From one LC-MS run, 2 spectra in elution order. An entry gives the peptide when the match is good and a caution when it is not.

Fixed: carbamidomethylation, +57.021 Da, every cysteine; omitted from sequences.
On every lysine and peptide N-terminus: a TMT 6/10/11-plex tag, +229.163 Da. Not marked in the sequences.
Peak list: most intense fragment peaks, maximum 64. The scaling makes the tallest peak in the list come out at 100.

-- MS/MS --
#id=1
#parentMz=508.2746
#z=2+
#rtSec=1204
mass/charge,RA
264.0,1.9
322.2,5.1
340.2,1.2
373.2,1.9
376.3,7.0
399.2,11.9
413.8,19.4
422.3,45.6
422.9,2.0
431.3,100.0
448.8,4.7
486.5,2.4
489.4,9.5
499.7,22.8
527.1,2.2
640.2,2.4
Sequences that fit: none found

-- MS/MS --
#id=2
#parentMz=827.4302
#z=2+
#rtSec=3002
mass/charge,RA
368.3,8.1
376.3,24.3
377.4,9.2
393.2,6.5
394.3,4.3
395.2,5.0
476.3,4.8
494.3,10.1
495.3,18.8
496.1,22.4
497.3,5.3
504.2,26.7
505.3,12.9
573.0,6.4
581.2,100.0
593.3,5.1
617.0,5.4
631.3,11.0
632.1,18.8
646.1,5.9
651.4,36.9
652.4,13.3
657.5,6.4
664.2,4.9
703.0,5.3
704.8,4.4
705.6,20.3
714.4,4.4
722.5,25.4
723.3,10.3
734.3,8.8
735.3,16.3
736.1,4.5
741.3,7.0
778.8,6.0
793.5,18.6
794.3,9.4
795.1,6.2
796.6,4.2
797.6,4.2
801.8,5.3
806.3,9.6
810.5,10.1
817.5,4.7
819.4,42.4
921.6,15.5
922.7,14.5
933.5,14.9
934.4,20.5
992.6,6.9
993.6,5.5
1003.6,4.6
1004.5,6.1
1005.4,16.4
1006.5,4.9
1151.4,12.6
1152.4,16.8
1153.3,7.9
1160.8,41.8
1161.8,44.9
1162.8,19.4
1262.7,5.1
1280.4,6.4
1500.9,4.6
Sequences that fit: no confident match

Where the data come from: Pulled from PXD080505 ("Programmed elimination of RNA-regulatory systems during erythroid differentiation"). The study covers Homo sapiens and Mus musculus. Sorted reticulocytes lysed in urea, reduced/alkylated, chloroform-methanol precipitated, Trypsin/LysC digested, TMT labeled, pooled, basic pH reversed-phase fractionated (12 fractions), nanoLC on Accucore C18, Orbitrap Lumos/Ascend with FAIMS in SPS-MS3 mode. Experimental condition: material: sorted blood reticulocytes; method: TMT multiplexed, SPS-MS3 with FAIMS; fraction: BPRP fraction 01. enzyme=trypsin. Fragmentation by CID. MS2 resolution: low (0.5 m/z tolerance).